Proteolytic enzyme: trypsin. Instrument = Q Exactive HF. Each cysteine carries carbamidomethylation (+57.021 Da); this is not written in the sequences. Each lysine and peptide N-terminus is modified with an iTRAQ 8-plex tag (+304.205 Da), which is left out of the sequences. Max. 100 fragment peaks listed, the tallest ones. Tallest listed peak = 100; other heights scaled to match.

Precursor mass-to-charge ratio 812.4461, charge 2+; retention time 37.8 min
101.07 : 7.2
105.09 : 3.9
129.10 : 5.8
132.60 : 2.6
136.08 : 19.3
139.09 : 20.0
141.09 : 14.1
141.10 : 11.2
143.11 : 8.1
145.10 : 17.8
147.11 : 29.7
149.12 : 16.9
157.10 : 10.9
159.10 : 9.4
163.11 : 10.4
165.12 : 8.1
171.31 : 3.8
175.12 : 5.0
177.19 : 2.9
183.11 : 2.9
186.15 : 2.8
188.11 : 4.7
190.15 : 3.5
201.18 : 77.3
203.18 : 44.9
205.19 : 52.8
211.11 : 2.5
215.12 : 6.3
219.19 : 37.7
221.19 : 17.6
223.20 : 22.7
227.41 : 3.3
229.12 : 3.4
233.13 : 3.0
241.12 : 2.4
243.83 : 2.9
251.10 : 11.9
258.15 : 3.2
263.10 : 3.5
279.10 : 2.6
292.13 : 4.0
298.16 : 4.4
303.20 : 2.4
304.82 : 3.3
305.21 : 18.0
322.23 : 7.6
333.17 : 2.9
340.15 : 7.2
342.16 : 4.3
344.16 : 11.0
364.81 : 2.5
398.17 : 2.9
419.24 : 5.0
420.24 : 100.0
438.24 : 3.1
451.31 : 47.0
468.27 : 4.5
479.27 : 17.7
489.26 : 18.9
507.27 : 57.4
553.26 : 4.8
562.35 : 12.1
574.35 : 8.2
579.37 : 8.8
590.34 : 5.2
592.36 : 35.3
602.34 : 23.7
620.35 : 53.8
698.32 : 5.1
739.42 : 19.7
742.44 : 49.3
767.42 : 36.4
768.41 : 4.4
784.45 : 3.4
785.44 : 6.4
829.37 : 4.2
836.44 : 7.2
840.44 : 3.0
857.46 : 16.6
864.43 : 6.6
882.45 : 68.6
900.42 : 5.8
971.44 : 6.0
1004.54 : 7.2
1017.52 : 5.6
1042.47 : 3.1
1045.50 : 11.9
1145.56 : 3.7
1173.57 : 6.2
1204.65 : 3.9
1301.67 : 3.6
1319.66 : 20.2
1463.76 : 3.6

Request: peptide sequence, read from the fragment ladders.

Precursor m/z 812.4461 at 2+ works out to 1622.878 Da neutral mass.

y series, reading in from the C-terminus, initial value water plus a proton (19.018):
y1 451.31: +432.29 = K(+304.21)
y2 579.37: +128.06 = Q
y3 742.44: +163.07 = Y
y4 857.46: +115.02 = perhaps D
y5 1004.54: +147.08 = F
y7 1204.65: +200.11 = maybe L/I + S, or T + V; order not shown
Intact peptide (MH+) less the final y ion: 419.23 = D with the terminal +304.21

From the N-terminus, the b series, with one proton (1.007) as its origin:
b1 420.24: +419.23 = D with the terminal +304.21
b2 507.27: +87.03 = S
b3 620.35: +113.08 = L/I
b4 767.42: +147.07 = F
b5 882.45: +115.03 = perhaps D
b6 1045.50: +163.05 = Y
b7 1173.57: +128.07 = Q
Gap between the last b ion and the whole peptide (MH+, less water): 432.30 = K(+304.21)

Result: DSLF{115.03}YQK, incomplete where a mass is shown. Any L could be I.

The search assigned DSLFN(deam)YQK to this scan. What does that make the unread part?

115.03: N(deam), 115.027 by calculation
The whole peptide comes to 1622.877 Da, against 1622.878 measured.

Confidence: 99%
Annotation:
* 101.07 = immonium Q
* 136.08 = immonium Y
* 251.10 = internal N(deam)Y-CO
* 263.10 = internal FN(deam)
* 279.10 = internal N(deam)Y
* 292.13 = internal YQ
* 420.24 = b1
* 451.31 = y1
* 479.27 = a2
* 489.26 = b2-H2O
* 507.27 = b2
* 562.35 = y2-NH3
* 579.37 = y2
* 592.36 = a3
* 602.34 = b3-H2O
* 620.35 = b3
* 739.42 = a4
* 742.44 = y3
* 767.42 = b4
* 840.44 = y4-NH3
* 857.46 = y4
* 864.43 = b5-H2O
* 882.45 = b5
* 1004.54 = y5
* 1017.52 = a6
* 1045.50 = b6
* 1173.57 = b7
* 1204.65 = y7